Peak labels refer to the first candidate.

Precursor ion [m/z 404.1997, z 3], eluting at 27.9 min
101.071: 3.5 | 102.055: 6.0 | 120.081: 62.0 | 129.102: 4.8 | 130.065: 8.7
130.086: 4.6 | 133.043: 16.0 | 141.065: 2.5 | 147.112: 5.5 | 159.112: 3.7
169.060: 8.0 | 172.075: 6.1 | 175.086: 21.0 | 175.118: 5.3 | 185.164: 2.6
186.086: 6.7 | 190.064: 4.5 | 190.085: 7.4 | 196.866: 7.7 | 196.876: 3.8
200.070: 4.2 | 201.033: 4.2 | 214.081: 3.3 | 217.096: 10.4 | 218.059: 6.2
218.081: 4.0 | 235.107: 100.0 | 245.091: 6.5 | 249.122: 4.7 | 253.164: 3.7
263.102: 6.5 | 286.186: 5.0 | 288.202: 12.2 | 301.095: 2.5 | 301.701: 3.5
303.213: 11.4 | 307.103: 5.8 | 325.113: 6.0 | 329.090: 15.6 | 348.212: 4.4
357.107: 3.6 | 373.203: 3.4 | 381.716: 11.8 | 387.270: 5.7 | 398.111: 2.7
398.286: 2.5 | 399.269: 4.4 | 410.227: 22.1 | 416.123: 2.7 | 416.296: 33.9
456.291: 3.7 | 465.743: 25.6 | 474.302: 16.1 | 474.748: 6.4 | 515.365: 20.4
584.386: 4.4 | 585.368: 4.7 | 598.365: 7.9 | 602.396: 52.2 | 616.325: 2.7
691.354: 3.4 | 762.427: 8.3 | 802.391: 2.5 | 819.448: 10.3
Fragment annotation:
- imm(E), 102.055
- imm(F), 120.081
- y1-H2O, 129.102
- y1-NH3, 130.086
- imm(C(cam)), 133.043
- y1, 147.112
- internal-GC[+57.0215]-CO, 190.064
- internal-GC[+57.0215], 218.059
- a2, 235.107
- b2-H2O, 245.091
- b2, 263.102
- y2-NH3, 286.186
- y5^2, 301.701
- y2, 303.213
- y6-NH3^2, 373.203
- y6^2, 381.716
- y3-H2O, 398.286
- y3-NH3, 399.269
- y7^2, 410.227
- y3, 416.296
- internal-SVLR, 456.291
- y8-H2O^2, 465.743
- y8^2, 474.748
- y4, 515.365
- y5-H2O, 584.386
- y5-NH3, 585.368
- y5, 602.396
- y6, 762.427
- y7, 819.448
Candidate: DFEGC[+57.0215]SVLRK
Confidence: 0.99
Mods: carbamidomethylation on C5
Share of listed intensity explained: 68%
From protein: Tyrosine-protein phosphatase non-receptor type 23 (PTPN23, Q9H3S7)
Taxon: Homo sapiens
Order taken from the database: D1-F2

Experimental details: The biological source of the sample is Homo sapiens. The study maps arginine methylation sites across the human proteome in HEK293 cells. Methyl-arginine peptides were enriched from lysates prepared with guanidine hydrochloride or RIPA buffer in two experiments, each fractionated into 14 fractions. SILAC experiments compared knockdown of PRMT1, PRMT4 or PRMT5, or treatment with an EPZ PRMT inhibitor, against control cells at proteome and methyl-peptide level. Experimental condition: strain: HEK293; material: cells; extract: total proteome; method: SILAC labelling; fraction: 07. Proteins were proteolysed with trypsin. Fragmentation | HCD.